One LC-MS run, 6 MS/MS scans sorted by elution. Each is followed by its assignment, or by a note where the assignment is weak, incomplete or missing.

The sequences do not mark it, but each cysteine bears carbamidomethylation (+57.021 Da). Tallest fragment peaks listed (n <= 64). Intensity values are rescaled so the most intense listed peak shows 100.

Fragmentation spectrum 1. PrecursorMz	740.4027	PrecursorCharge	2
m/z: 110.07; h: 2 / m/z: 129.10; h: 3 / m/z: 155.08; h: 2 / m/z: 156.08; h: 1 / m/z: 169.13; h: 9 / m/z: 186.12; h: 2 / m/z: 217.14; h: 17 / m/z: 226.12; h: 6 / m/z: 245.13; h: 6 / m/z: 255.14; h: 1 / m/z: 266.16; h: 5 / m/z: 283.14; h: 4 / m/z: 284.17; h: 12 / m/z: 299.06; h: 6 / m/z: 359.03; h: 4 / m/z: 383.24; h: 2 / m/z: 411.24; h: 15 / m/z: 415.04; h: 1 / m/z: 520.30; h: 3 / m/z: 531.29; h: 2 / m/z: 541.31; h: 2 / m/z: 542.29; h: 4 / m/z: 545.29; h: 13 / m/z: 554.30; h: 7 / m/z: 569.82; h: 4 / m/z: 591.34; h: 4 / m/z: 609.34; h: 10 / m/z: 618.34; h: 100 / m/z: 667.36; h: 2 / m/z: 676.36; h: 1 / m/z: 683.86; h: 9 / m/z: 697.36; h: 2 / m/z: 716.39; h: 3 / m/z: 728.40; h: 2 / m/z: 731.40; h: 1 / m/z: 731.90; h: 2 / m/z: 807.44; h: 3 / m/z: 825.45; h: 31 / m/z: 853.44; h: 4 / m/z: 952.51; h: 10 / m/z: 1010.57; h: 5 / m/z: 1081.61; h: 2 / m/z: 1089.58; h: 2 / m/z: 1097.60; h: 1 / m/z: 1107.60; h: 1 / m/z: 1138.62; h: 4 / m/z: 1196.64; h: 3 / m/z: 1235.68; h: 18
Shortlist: {"IMPGAGKPHAHVHK": "99%"}
Fragment assignments:
m/z: 110.07; h: 2; label: immonium H / m/z: 129.10; h: 3; label: y1-H2O / m/z: 155.08; h: 2; label: int PG / m/z: 156.08; h: 1; label: ? / m/z: 169.13; h: 9; label: ? / m/z: 186.12; h: 2; label: int GK / m/z: 217.14; h: 17; label: a2 / m/z: 226.12; h: 6; label: int PGA / m/z: 245.13; h: 6; label: b2 / m/z: 255.14; h: 1; label: ? / m/z: 266.16; h: 5; label: y2-H2O / m/z: 283.14; h: 4; label: int PGAG / m/z: 284.17; h: 12; label: y2 / m/z: 299.06; h: 6; label: ? / m/z: 359.03; h: 4; label: ? / m/z: 383.24; h: 2; label: y3 / m/z: 411.24; h: 15; label: int PGAGK / m/z: 415.04; h: 1; label: ? / m/z: 520.30; h: 3; label: y4 / m/z: 531.29; h: 2; label: ? / m/z: 541.31; h: 2; label: y10 2+ / m/z: 542.29; h: 4; label: int PHAHV / m/z: 545.29; h: 13; label: ? / m/z: 554.30; h: 7; label: ? / m/z: 569.82; h: 4; label: y11 2+ / m/z: 591.34; h: 4; label: y5 / m/z: 609.34; h: 10; label: ? / m/z: 618.34; h: 100; label: y12 2+ / m/z: 667.36; h: 2; label: b13 2+ / m/z: 676.36; h: 1; label: ? / m/z: 683.86; h: 9; label: y13 2+ / m/z: 697.36; h: 2; label: ? / m/z: 716.39; h: 3; label: ? / m/z: 728.40; h: 2; label: y6 / m/z: 731.40; h: 1; label: prec-H2O 2+ / m/z: 731.90; h: 2; label: ? / m/z: 807.44; h: 3; label: ? / m/z: 825.45; h: 31; label: y7 / m/z: 853.44; h: 4; label: ? / m/z: 952.51; h: 10; label: ? / m/z: 1010.57; h: 5; label: y9 / m/z: 1081.61; h: 2; label: y10 / m/z: 1089.58; h: 2; label: ? / m/z: 1097.60; h: 1; label: ? / m/z: 1107.60; h: 1; label: ? / m/z: 1138.62; h: 4; label: y11 / m/z: 1196.64; h: 3; label: b12 / m/z: 1235.68; h: 18; label: y12

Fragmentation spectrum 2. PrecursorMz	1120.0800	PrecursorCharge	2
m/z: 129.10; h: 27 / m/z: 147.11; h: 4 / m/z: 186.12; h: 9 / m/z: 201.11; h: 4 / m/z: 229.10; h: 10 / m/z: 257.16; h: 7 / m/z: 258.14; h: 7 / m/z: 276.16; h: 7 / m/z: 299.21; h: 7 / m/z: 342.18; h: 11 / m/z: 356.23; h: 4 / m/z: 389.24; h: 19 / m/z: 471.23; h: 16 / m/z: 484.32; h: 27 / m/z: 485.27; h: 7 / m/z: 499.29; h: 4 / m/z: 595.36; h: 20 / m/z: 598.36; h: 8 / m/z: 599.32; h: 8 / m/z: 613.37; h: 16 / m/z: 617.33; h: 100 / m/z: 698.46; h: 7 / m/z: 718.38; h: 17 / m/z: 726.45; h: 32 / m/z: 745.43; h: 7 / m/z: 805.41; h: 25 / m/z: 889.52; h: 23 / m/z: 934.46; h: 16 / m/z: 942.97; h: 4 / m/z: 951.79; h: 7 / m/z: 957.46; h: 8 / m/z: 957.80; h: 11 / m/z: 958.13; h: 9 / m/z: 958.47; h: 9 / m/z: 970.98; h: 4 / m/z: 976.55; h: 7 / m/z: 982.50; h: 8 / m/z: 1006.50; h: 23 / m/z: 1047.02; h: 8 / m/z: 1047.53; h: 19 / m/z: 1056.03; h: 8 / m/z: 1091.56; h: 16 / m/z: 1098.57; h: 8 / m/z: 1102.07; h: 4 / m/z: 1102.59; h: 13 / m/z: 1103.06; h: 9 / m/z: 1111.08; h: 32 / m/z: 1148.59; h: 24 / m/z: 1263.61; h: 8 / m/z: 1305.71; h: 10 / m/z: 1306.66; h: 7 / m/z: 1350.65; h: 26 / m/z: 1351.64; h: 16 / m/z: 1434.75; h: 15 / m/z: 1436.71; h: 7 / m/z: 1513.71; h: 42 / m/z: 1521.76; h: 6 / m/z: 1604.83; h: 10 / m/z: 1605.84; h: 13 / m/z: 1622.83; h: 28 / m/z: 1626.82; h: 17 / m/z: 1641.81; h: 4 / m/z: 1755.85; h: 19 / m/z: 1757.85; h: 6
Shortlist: {"KVAGKEIYSDTLESTPMLEK": "99%"}
Fragment assignments:
m/z: 129.10; h: 27; label: y1-H2O / m/z: 147.11; h: 4; label: y1 / m/z: 186.12; h: 9; label: int GK / m/z: 201.11; h: 4; label: int PM-CO / m/z: 229.10; h: 10; label: int PM / m/z: 257.16; h: 7; label: int AGK / m/z: 258.14; h: 7; label: y2-H2O / m/z: 276.16; h: 7; label: y2 / m/z: 299.21; h: 7; label: b3 / m/z: 342.18; h: 11; label: int PML / m/z: 356.23; h: 4; label: b4 / m/z: 389.24; h: 19; label: y3 / m/z: 471.23; h: 16; label: int PMLE / m/z: 484.32; h: 27; label: b5 / m/z: 485.27; h: 7; label: ? / m/z: 499.29; h: 4; label: ? / m/z: 595.36; h: 20; label: b6-H2O / m/z: 598.36; h: 8; label: ? / m/z: 599.32; h: 8; label: y5-H2O / m/z: 613.37; h: 16; label: b6 / m/z: 617.33; h: 100; label: y5 / m/z: 698.46; h: 7; label: a7 / m/z: 718.38; h: 17; label: y6 / m/z: 726.45; h: 32; label: b7 / m/z: 745.43; h: 7; label: ? / m/z: 805.41; h: 25; label: y7 / m/z: 889.52; h: 23; label: b8 / m/z: 934.46; h: 16; label: y8 / m/z: 942.97; h: 4; label: ? / m/z: 951.79; h: 7; label: ? / m/z: 957.46; h: 8; label: ? / m/z: 957.80; h: 11; label: ? / m/z: 958.13; h: 9; label: ? / m/z: 958.47; h: 9; label: ? / m/z: 970.98; h: 4; label: y17 2+ / m/z: 976.55; h: 7; label: b9 / m/z: 982.50; h: 8; label: b18 2+ / m/z: 1006.50; h: 23; label: y18 2+ / m/z: 1047.02; h: 8; label: b19 2+ / m/z: 1047.53; h: 19; label: y9 / m/z: 1056.03; h: 8; label: y19 2+ / m/z: 1091.56; h: 16; label: b10 / m/z: 1098.57; h: 8; label: ? / m/z: 1102.07; h: 4; label: ? / m/z: 1102.59; h: 13; label: ? / m/z: 1103.06; h: 9; label: ? / m/z: 1111.08; h: 32; label: prec-H2O 2+ / m/z: 1148.59; h: 24; label: y10 / m/z: 1263.61; h: 8; label: y11 / m/z: 1305.71; h: 10; label: b12 / m/z: 1306.66; h: 7; label: ? / m/z: 1350.65; h: 26; label: y12 / m/z: 1351.64; h: 16; label: ? / m/z: 1434.75; h: 15; label: b13 / m/z: 1436.71; h: 7; label: ? / m/z: 1513.71; h: 42; label: y13 / m/z: 1521.76; h: 6; label: ? / m/z: 1604.83; h: 10; label: b15-H2O / m/z: 1605.84; h: 13; label: b15-H2O iso1 / m/z: 1622.83; h: 28; label: b15 / m/z: 1626.82; h: 17; label: y14 / m/z: 1641.81; h: 4; label: ? / m/z: 1755.85; h: 19; label: y15 / m/z: 1757.85; h: 6; label: ?

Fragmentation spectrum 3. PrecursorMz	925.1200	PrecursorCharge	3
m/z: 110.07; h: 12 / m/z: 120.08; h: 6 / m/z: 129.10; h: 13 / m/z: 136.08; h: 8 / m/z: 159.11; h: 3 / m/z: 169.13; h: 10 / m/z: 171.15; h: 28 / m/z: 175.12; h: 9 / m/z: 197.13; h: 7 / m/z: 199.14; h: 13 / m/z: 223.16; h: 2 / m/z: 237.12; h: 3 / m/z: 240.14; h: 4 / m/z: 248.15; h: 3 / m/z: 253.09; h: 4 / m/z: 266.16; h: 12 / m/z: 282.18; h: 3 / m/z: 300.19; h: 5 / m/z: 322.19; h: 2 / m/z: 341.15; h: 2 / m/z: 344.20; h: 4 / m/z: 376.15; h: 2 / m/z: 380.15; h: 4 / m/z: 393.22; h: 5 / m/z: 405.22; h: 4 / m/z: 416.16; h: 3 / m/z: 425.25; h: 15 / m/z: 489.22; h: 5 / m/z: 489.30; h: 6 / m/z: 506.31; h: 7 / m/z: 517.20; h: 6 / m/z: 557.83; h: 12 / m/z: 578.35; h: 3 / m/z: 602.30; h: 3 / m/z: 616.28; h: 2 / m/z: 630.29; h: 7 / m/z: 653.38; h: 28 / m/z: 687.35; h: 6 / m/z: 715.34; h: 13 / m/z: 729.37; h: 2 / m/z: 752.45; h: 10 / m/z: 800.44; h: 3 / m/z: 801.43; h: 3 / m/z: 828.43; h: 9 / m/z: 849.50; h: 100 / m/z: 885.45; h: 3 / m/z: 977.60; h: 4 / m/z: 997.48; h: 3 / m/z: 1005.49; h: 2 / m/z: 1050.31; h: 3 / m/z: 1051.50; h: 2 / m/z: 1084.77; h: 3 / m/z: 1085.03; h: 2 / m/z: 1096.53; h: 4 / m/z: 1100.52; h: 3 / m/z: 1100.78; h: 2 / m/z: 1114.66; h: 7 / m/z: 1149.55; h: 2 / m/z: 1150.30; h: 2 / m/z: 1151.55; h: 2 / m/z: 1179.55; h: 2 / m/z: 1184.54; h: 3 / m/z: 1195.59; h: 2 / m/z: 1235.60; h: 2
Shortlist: {"VVTYDHIGPN[+0.9840]VCMGDHKPVFLAFR": "60%", "VVTYDHIGPNVCMGDHKPVFLAFR at M+1": "30%"}
The extra dalton could be deamidation or an isotope peak.
Fragment assignments (top candidate):
m/z: 110.07; h: 12; label: immonium H / m/z: 120.08; h: 6; label: immonium F / m/z: 129.10; h: 13; label: ? / m/z: 136.08; h: 8; label: immonium Y / m/z: 159.11; h: 3; label: ? / m/z: 169.13; h: 10; label: int PV-CO / m/z: 171.15; h: 28; label: a2 / m/z: 175.12; h: 9; label: y1 / m/z: 197.13; h: 7; label: int PV / m/z: 199.14; h: 13; label: b2 / m/z: 223.16; h: 2; label: ? / m/z: 237.12; h: 3; label: ? / m/z: 240.14; h: 4; label: ? / m/z: 248.15; h: 3; label: ? / m/z: 253.09; h: 4; label: int DH / m/z: 266.16; h: 12; label: int HK / m/z: 282.18; h: 3; label: b3-H2O / m/z: 300.19; h: 5; label: b3 / m/z: 322.19; h: 2; label: y2 / m/z: 341.15; h: 2; label: ? / m/z: 344.20; h: 4; label: int PVF / m/z: 376.15; h: 2; label: ? / m/z: 380.15; h: 4; label: int TYD / m/z: 393.22; h: 5; label: y3 / m/z: 405.22; h: 4; label: ? / m/z: 416.16; h: 3; label: int YDH / m/z: 425.25; h: 15; label: y7 2+ / m/z: 489.22; h: 5; label: ? / m/z: 489.30; h: 6; label: y8 2+ / m/z: 506.31; h: 7; label: y4 / m/z: 517.20; h: 6; label: int TYDH / m/z: 557.83; h: 12; label: y9 2+ / m/z: 578.35; h: 3; label: ? / m/z: 602.30; h: 3; label: ? / m/z: 616.28; h: 2; label: ? / m/z: 630.29; h: 7; label: ? / m/z: 653.38; h: 28; label: y5 / m/z: 687.35; h: 6; label: a6 / m/z: 715.34; h: 13; label: b6 / m/z: 729.37; h: 2; label: ? / m/z: 752.45; h: 10; label: y6 / m/z: 800.44; h: 3; label: a7 / m/z: 801.43; h: 3; label: ? / m/z: 828.43; h: 9; label: b7 / m/z: 849.50; h: 100; label: y7 / m/z: 885.45; h: 3; label: b8 / m/z: 977.60; h: 4; label: y8 / m/z: 997.48; h: 3; label: ? / m/z: 1005.49; h: 2; label: ? / m/z: 1050.31; h: 3; label: ? / m/z: 1051.50; h: 2; label: ? / m/z: 1084.77; h: 3; label: ? / m/z: 1085.03; h: 2; label: ? / m/z: 1096.53; h: 4; label: ? / m/z: 1100.52; h: 3; label: ? / m/z: 1100.78; h: 2; label: ? / m/z: 1114.66; h: 7; label: y9 / m/z: 1149.55; h: 2; label: ? / m/z: 1150.30; h: 2; label: ? / m/z: 1151.55; h: 2; label: ? / m/z: 1179.55; h: 2; label: ? / m/z: 1184.54; h: 3; label: ? / m/z: 1195.59; h: 2; label: ? / m/z: 1235.60; h: 2; label: ?

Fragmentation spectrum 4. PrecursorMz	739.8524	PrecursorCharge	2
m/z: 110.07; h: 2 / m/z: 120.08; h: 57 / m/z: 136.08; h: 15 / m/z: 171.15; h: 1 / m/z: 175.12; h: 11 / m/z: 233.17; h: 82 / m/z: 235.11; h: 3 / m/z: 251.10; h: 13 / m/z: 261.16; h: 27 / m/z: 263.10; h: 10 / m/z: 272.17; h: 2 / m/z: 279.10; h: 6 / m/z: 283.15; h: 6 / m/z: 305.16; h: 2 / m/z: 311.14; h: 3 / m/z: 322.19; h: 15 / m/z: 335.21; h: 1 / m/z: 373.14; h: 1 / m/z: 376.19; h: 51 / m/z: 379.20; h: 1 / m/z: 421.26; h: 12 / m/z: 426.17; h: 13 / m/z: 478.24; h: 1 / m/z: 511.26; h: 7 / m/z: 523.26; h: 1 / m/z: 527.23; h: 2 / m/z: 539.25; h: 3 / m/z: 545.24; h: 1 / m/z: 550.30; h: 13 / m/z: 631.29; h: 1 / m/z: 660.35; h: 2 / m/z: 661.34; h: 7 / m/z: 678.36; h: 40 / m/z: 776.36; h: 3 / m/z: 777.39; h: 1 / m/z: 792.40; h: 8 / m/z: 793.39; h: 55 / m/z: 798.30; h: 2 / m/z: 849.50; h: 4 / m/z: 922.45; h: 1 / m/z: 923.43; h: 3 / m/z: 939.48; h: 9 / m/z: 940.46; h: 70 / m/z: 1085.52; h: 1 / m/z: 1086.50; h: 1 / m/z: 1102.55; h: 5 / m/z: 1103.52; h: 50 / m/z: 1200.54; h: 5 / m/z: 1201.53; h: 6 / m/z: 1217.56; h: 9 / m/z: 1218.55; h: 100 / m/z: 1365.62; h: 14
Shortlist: {"LFDYFN[+0.9840]QEVFR": "99%"}
Fragment assignments:
m/z: 110.07; h: 2; label: ? / m/z: 120.08; h: 57; label: immonium F / m/z: 136.08; h: 15; label: immonium Y / m/z: 171.15; h: 1; label: ? / m/z: 175.12; h: 11; label: y1 / m/z: 233.17; h: 82; label: a2 / m/z: 235.11; h: 3; label: int FD-CO / m/z: 251.10; h: 13; label: int DY-CO / m/z: 261.16; h: 27; label: b2 / m/z: 263.10; h: 10; label: int FD / m/z: 272.17; h: 2; label: ? / m/z: 279.10; h: 6; label: int DY / m/z: 283.15; h: 6; label: int YF-CO / m/z: 305.16; h: 2; label: y2-NH3 / m/z: 311.14; h: 3; label: int YF / m/z: 322.19; h: 15; label: y2 / m/z: 335.21; h: 1; label: ? / m/z: 373.14; h: 1; label: int N[+0.9840]QE / m/z: 376.19; h: 51; label: b3 / m/z: 379.20; h: 1; label: ? / m/z: 421.26; h: 12; label: y3 / m/z: 426.17; h: 13; label: int FDY / m/z: 478.24; h: 1; label: ? / m/z: 511.26; h: 7; label: a4 / m/z: 523.26; h: 1; label: ? / m/z: 527.23; h: 2; label: ? / m/z: 539.25; h: 3; label: b4 / m/z: 545.24; h: 1; label: ? / m/z: 550.30; h: 13; label: y4 / m/z: 631.29; h: 1; label: ? / m/z: 660.35; h: 2; label: y5-H2O / m/z: 661.34; h: 7; label: y5-NH3 / m/z: 678.36; h: 40; label: y5 / m/z: 776.36; h: 3; label: y6-NH3 / m/z: 777.39; h: 1; label: ? / m/z: 792.40; h: 8; label: ? / m/z: 793.39; h: 55; label: y6 / m/z: 798.30; h: 2; label: ? / m/z: 849.50; h: 4; label: ? / m/z: 922.45; h: 1; label: ? / m/z: 923.43; h: 3; label: y7-NH3 / m/z: 939.48; h: 9; label: ? / m/z: 940.46; h: 70; label: y7 / m/z: 1085.52; h: 1; label: y8-H2O / m/z: 1086.50; h: 1; label: y8-NH3 / m/z: 1102.55; h: 5; label: ? / m/z: 1103.52; h: 50; label: y8 / m/z: 1200.54; h: 5; label: y9-H2O / m/z: 1201.53; h: 6; label: ? / m/z: 1217.56; h: 9; label: ? / m/z: 1218.55; h: 100; label: y9 / m/z: 1365.62; h: 14; label: y10

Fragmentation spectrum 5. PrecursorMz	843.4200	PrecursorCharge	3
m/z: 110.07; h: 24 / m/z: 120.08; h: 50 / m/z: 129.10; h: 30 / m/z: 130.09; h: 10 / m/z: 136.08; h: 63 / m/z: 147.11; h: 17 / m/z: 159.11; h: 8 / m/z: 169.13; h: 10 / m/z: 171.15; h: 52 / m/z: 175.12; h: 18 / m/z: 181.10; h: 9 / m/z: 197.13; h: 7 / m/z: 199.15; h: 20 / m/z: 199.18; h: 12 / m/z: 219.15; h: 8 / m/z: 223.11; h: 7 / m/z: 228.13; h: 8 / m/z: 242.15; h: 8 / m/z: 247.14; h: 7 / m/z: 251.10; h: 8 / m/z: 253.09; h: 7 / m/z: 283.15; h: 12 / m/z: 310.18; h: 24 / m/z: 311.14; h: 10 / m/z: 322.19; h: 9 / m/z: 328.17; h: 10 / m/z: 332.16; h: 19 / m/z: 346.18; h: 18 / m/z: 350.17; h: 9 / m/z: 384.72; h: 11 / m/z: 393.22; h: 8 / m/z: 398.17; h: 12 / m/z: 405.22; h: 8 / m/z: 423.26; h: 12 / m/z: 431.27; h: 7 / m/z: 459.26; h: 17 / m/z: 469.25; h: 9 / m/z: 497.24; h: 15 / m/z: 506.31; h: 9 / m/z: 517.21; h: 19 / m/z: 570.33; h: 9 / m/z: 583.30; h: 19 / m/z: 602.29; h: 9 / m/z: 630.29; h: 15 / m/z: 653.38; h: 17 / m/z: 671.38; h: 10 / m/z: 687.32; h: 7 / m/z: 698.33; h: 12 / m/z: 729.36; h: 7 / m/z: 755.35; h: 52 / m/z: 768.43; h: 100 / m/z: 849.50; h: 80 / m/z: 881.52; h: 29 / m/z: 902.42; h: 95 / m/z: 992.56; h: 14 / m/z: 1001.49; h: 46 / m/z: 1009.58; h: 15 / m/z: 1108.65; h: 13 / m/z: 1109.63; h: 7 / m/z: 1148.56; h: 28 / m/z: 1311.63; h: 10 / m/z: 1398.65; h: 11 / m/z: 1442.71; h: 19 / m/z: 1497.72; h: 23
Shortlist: {"IIDQ[+0.9840]RFEKVSYFVFGDFNFR": "45%", "IIDQRFEKVSYFVFGDFNFR at M+1": "40%"}
The extra dalton could be deamidation or an isotope peak.
Fragment assignments (top candidate):
m/z: 110.07; h: 24; label: ? / m/z: 120.08; h: 50; label: immonium F / m/z: 129.10; h: 30; label: ? / m/z: 130.09; h: 10; label: ? / m/z: 136.08; h: 63; label: immonium Y / m/z: 147.11; h: 17; label: ? / m/z: 159.11; h: 8; label: ? / m/z: 169.13; h: 10; label: ? / m/z: 171.15; h: 52; label: ? / m/z: 175.12; h: 18; label: y1 / m/z: 181.10; h: 9; label: ? / m/z: 197.13; h: 7; label: ? / m/z: 199.15; h: 20; label: ? / m/z: 199.18; h: 12; label: a2 / m/z: 219.15; h: 8; label: ? / m/z: 223.11; h: 7; label: ? / m/z: 228.13; h: 8; label: ? / m/z: 242.15; h: 8; label: ? / m/z: 247.14; h: 7; label: ? / m/z: 251.10; h: 8; label: ? / m/z: 253.09; h: 7; label: ? / m/z: 283.15; h: 12; label: ? / m/z: 310.18; h: 24; label: ? / m/z: 311.14; h: 10; label: ? / m/z: 322.19; h: 9; label: y2 / m/z: 328.17; h: 10; label: ? / m/z: 332.16; h: 19; label: int VSY-H2O / m/z: 346.18; h: 18; label: ? / m/z: 350.17; h: 9; label: int VSY / m/z: 384.72; h: 11; label: ? / m/z: 393.22; h: 8; label: ? / m/z: 398.17; h: 12; label: int SYF / m/z: 405.22; h: 8; label: int FEK / m/z: 423.26; h: 12; label: ? / m/z: 431.27; h: 7; label: ? / m/z: 459.26; h: 17; label: ? / m/z: 469.25; h: 9; label: ? / m/z: 497.24; h: 15; label: int VSYF / m/z: 506.31; h: 9; label: ? / m/z: 517.21; h: 19; label: ? / m/z: 570.33; h: 9; label: ? / m/z: 583.30; h: 19; label: y4 / m/z: 602.29; h: 9; label: ? / m/z: 630.29; h: 15; label: ? / m/z: 653.38; h: 17; label: ? / m/z: 671.38; h: 10; label: ? / m/z: 687.32; h: 7; label: ? / m/z: 698.33; h: 12; label: y5 / m/z: 729.36; h: 7; label: ? / m/z: 755.35; h: 52; label: y6 / m/z: 768.43; h: 100; label: ? / m/z: 849.50; h: 80; label: ? / m/z: 881.52; h: 29; label: ? / m/z: 902.42; h: 95; label: y7 / m/z: 992.56; h: 14; label: ? / m/z: 1001.49; h: 46; label: y8 / m/z: 1009.58; h: 15; label: ? / m/z: 1108.65; h: 13; label: ? / m/z: 1109.63; h: 7; label: ? / m/z: 1148.56; h: 28; label: y9 / m/z: 1311.63; h: 10; label: y10 / m/z: 1398.65; h: 11; label: y11 / m/z: 1442.71; h: 19; label: ? / m/z: 1497.72; h: 23; label: y12

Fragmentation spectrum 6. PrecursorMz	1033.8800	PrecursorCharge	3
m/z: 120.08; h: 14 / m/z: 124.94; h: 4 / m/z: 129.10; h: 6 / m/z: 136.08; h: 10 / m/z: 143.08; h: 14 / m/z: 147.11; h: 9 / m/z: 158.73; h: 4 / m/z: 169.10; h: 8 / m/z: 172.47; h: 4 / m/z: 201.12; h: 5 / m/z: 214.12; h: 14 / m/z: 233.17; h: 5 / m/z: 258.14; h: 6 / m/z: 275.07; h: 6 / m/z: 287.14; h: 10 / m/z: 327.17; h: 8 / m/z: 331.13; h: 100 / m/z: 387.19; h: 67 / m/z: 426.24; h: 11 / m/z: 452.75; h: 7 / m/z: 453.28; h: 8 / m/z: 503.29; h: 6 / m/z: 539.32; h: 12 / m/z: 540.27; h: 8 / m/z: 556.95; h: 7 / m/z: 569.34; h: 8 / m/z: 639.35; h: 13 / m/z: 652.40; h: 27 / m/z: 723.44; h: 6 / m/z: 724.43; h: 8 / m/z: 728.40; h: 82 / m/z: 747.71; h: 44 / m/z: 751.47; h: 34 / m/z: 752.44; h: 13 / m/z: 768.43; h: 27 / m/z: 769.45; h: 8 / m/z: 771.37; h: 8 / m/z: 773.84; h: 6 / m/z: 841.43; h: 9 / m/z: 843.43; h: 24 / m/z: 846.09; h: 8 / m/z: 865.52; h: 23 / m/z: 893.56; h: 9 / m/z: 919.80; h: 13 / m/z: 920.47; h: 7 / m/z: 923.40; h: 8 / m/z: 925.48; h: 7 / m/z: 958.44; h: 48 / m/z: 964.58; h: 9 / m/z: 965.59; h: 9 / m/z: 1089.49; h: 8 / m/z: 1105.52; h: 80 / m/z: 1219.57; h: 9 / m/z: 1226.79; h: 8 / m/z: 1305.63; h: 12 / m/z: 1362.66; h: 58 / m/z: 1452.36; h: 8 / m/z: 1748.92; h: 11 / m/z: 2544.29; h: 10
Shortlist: {"MAGKAAAPGTAVLLVTANVGSLFDDPENLQK at M+1": "60%"}
Fragment assignments:
m/z: 120.08; h: 14; label: immonium F / m/z: 124.94; h: 4; label: ? / m/z: 129.10; h: 6; label: y1-H2O / m/z: 136.08; h: 10; label: ? / m/z: 143.08; h: 14; label: ? / m/z: 147.11; h: 9; label: y1 / m/z: 158.73; h: 4; label: ? / m/z: 169.10; h: 8; label: ? / m/z: 172.47; h: 4; label: ? / m/z: 201.12; h: 5; label: ? / m/z: 214.12; h: 14; label: int AAA / m/z: 233.17; h: 5; label: ? / m/z: 258.14; h: 6; label: y2-NH3 / m/z: 275.07; h: 6; label: ? / m/z: 287.14; h: 10; label: int TAN / m/z: 327.17; h: 8; label: int APGT / m/z: 331.13; h: 100; label: ? / m/z: 387.19; h: 67; label: ? / m/z: 426.24; h: 11; label: int PGTAV / m/z: 452.75; h: 7; label: ? / m/z: 453.28; h: 8; label: ? / m/z: 503.29; h: 6; label: ? / m/z: 539.32; h: 12; label: int PGTAVL / m/z: 540.27; h: 8; label: ? / m/z: 556.95; h: 7; label: ? / m/z: 569.34; h: 8; label: ? / m/z: 639.35; h: 13; label: ? / m/z: 652.40; h: 27; label: ? / m/z: 723.44; h: 6; label: ? / m/z: 724.43; h: 8; label: ? / m/z: 728.40; h: 82; label: y6 / m/z: 747.71; h: 44; label: ? / m/z: 751.47; h: 34; label: ? / m/z: 752.44; h: 13; label: ? / m/z: 768.43; h: 27; label: ? / m/z: 769.45; h: 8; label: ? / m/z: 771.37; h: 8; label: ? / m/z: 773.84; h: 6; label: ? / m/z: 841.43; h: 9; label: ? / m/z: 843.43; h: 24; label: y7 / m/z: 846.09; h: 8; label: ? / m/z: 865.52; h: 23; label: ? / m/z: 893.56; h: 9; label: ? / m/z: 919.80; h: 13; label: ? / m/z: 920.47; h: 7; label: ? / m/z: 923.40; h: 8; label: ? / m/z: 925.48; h: 7; label: ? / m/z: 958.44; h: 48; label: y8 / m/z: 964.58; h: 9; label: ? / m/z: 965.59; h: 9; label: ? / m/z: 1089.49; h: 8; label: ? / m/z: 1105.52; h: 80; label: y9 / m/z: 1219.57; h: 9; label: ? / m/z: 1226.79; h: 8; label: ? / m/z: 1305.63; h: 12; label: y11 / m/z: 1362.66; h: 58; label: y12 / m/z: 1452.36; h: 8; label: ? / m/z: 1748.92; h: 11; label: ? / m/z: 2544.29; h: 10; label: ?

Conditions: The sample originates from Homo sapiens. Peptides were produced with trypsin as the protease. Precursor fragmentation: HCD.